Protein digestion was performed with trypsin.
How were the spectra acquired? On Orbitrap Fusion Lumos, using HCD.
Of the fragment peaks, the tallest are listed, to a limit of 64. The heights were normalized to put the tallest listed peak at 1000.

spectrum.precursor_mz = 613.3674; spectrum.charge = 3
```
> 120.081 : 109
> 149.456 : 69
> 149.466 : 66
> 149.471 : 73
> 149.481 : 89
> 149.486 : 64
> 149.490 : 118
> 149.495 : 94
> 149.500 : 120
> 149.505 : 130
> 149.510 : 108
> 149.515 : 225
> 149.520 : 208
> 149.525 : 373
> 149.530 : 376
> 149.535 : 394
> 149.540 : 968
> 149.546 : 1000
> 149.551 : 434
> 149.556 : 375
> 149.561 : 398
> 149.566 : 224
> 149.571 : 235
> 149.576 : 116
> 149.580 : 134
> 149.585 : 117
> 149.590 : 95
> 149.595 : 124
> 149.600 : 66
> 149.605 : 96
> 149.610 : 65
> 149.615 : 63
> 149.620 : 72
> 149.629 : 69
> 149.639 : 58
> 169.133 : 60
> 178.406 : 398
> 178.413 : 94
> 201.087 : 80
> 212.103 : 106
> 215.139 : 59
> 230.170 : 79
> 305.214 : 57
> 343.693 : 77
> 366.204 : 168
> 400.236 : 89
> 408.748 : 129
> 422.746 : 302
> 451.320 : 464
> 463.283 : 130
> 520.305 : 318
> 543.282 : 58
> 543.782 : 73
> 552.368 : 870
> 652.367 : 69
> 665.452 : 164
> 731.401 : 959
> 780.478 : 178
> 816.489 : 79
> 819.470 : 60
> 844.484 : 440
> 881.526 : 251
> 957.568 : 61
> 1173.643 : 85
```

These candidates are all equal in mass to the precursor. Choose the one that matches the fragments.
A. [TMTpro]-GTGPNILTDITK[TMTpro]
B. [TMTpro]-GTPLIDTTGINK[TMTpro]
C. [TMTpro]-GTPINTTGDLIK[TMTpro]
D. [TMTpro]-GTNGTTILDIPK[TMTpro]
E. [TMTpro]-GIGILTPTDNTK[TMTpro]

The answer is [TMTpro]-GTGPNILTDITK[TMTpro], option A.

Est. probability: 99%
Peaks accounted for:
- 451.320: y1
- 552.368: y2
- 665.452: y3
- 780.478: y4
- 881.526: y5
- 463.283: b2
- 520.305: b3
- 731.401: b5
- 844.484: b6
- 957.568: b7
- 1173.643: b9
- 816.489: a6
- 305.214: intact tag